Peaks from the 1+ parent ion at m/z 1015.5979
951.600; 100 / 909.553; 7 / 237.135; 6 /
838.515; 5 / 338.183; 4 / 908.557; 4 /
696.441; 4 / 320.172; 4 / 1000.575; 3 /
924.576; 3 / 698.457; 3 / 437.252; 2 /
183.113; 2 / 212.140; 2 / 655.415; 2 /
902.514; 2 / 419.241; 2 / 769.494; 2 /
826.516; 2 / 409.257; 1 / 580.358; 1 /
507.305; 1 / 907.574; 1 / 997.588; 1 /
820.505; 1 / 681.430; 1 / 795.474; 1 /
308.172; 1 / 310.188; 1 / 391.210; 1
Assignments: 183.113 is b2-CH4SO; 507.305 is b5-CH4SO; 681.430 is y6-NH3; 698.457 is y6; 769.494 is y7; 820.505 is b8-CH4SO; 951.600 is parent-CH4SO; 997.588 is parent-H2O
Match: VM[Oxidation]APRTVLL, 90%
Modifications: oxidation on M2; Formula: C45H82N12O12S; Monoisotopic mass: 1014.5896 Da; Share of listed intensity explained: 65%; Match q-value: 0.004; From protein: HLA class I histocompatibility antigen, B alpha chain (HLA-B, P01889); Location: 3-11; Organism: Homo sapiens; Order not fixed by the main ion series: V1-M2, P4-L9

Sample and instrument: The origin of the sample is Homo sapiens. Experimental condition: run type: fraction series; strain: SK-N-MC expressing HLA-A*02:01; material: cells; health: Ewing sarcoma; treatment: interferon gamma; dose: 100 IU/mL; time: 24 h; extract: HLA class I peptides (bb7.2 immunoprecipitation); fraction: 2. Was there a digestion step? No, the peptides were measured without protease treatment. Instrument = Orbitrap Fusion; fragmentation = HCD.